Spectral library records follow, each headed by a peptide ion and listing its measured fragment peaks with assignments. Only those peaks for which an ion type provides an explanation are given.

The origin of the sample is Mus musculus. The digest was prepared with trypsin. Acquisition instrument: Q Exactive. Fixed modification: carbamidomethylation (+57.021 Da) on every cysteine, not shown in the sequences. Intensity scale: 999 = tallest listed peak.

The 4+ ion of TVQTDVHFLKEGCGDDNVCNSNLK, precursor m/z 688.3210
201.124 472 b2
202.083 87 int NS
212.104 36 int QT-H2O
218.060 47 int GC
228.134 70 int VQ
230.114 63 int QT
237.136 62 int VH
260.197 125 y2
275.081 72 int CN
285.135 83 int HF
316.125 48 int NSN
327.129 173 int QTD-H2O
329.184 58 b3
345.140 83 int QTD
352.160 80 int DVH
368.177 45 y6²⁺
374.238 51 y3
461.273 234 y4
545.251 54 b5
558.293 63 y5-NH3
563.254 50 b15³⁺
575.318 377 y5
702.983 59 y18³⁺
718.324 148 y6-NH3
735.346 999 y6
834.410 323 y7
844.395 163 b15²⁺
948.455 58 y8
958.919 76 b17²⁺
1063.481 175 y9
Confidence: confident

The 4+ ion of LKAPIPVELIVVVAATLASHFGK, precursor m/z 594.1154
186.125 135 y2-H2O
197.129 200 b4-NH3²⁺
204.134 999 y2
298.214 133 int VVV
326.171 255 int PVE
326.245 160 int LIV
410.280 150 b4
439.256 516 int IPVE
488.262 245 y4
523.359 211 b5
575.297 229 y5
646.327 756 y6
848.527 196 b8
860.471 284 y8
931.504 299 y9
1002.537 641 y10
1101.611 272 y11
Confidence: confident